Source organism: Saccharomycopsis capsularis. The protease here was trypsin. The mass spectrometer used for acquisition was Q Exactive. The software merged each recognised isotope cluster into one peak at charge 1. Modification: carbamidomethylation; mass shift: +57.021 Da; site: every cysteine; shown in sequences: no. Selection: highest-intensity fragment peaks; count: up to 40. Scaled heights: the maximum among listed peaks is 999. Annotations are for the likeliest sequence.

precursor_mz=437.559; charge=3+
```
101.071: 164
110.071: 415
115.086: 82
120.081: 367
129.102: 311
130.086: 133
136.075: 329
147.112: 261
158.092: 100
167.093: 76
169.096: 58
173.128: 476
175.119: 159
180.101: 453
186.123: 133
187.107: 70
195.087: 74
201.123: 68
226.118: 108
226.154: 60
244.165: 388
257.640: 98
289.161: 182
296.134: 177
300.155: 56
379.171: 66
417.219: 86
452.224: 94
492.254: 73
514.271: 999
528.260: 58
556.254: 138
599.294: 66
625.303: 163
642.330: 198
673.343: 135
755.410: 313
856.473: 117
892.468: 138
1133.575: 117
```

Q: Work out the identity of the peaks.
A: imm(Q) = 101.071, imm(H) = 110.071, y1-NH3 = 158.092, internal GH-CO = 167.093, y1 = 175.119, internal GH = 195.087, internal QP = 226.118, y5++ = 257.640, y3 = 289.161, internal TGH = 296.134, y4 = 417.219, b5-CH4SO = 492.254, y5 = 514.271, a5 = 528.260, b5 = 556.254, y11++ = 599.294, y6-NH3 = 625.303, y6 = 642.330, y7 = 755.410, y8 = 892.468, y11-CH4SO = 1133.575

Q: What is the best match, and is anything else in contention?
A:
* IM[+15.9949]TGHLQPQGGR, probability 0.99